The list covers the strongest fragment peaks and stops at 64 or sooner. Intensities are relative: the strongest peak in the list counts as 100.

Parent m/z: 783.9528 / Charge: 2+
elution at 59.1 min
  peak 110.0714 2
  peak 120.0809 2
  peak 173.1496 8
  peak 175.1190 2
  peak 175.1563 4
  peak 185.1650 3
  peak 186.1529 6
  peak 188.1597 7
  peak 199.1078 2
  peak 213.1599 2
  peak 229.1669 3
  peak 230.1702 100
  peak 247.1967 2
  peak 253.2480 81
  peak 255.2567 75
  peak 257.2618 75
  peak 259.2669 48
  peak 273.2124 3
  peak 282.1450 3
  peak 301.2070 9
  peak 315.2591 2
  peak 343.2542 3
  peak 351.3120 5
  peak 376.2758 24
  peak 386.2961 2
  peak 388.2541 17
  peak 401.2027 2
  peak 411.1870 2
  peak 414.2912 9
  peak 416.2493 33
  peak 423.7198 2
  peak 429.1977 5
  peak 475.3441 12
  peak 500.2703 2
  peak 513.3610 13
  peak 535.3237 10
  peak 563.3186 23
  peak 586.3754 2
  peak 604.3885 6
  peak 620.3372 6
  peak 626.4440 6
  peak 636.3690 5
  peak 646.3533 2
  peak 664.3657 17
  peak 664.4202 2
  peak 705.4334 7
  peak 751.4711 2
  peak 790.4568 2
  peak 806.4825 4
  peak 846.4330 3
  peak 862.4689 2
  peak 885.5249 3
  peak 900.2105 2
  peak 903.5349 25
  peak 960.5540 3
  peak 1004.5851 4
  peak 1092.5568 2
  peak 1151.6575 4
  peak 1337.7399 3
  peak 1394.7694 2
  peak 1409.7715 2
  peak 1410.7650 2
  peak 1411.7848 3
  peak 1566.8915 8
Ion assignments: y1+ (376.2758), y2+ (475.3441), y3+ (604.3885), y4+ (705.4334), y5+ (806.4825), y6+ (903.5349), y7+ (1004.5851), y8+ (1151.6575), b1+ (416.2493), b2+ (563.3186), b3+ (664.3657), b5+ (862.4689), b7+ (1092.5568), y3-H2O+ (586.3754), y6-H2O+ (885.5249), b3-H2O+ (646.3533), a1+ (388.2541), a2+ (535.3237), a3+ (636.3690), precursor+ (1566.8915), int(TPTT) (401.2027), int(PTTE) (429.1977), imm F (120.0809), whole tag (230.1702)
Candidates:
1. [TMT6plex]-WFTPTTEVK[TMT6plex] - firm, 99%
Modifications: a TMT 6/10/11-plex tag on the N-terminus and a TMT 6/10/11-plex tag on K9
Formula: C69[13C]8H117N13[15N]2O19
Monoisotopic mass: 1565.8859 Da
Backbone bonds with an ion: 8 of 8
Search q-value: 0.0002
Protein match: Uncharacterized protein (KIW84_061705, A0A9D4W350)
Protein's organism: Pisum sativum
Precursor neutral mass: 1565.891 Da
Order not fixed by the main ion series: none

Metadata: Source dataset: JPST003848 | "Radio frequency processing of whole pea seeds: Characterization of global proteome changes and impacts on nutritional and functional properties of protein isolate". Sampled organism(s): Lathyrus oleraceus subsp. oleraceus. Sample conditions: material: seed protein isolate. Protease for the digest: trypsin. Acquired on Q Exactive.